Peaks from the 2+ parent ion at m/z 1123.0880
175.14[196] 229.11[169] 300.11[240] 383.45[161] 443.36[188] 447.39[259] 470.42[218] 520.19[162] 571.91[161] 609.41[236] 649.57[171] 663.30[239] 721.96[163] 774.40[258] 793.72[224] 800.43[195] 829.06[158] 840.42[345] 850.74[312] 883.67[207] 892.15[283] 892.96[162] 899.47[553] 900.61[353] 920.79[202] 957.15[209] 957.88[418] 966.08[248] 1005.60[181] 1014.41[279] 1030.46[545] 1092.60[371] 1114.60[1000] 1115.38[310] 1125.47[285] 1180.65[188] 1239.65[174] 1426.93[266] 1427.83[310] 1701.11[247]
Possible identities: {"ADIFVTATGNKDIITIEHMR": "90%"}
Formula: C98H161N27O31S; Error: +1.9 ppm; Explained intensity: 27%; Backbone bonds with an ion: 8 of 19; From protein: Adenosylhomocysteinase (ahcY, A9VYP7); Protein's organism: Methylorubrum extorquens; Precursor neutral mass: 2244.161 Da; Stretches of unproven order: A1-D2, T6-T8, G9-I13, I14-E17, H18-M19
Fragment ions:
175.14	y1
300.11	b3
443.36	y3
447.39	b4
850.74	y15(2+)
899.47	y7
900.61	y7 isotope
1030.46	y18(2+)
1426.93	y12

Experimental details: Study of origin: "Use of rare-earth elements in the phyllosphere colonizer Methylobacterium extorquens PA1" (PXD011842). The sample under study is from Methylorubrum extorquens PA1. Recorded for this sample: strain: PA1; material: bacterial cells. The proteins had been digested by trypsin. Peptides were fragmented with HCD and the spectra were recorded on Orbitrap Fusion. Low-resolution MS/MS; allow 0.5 m/z on fragment masses.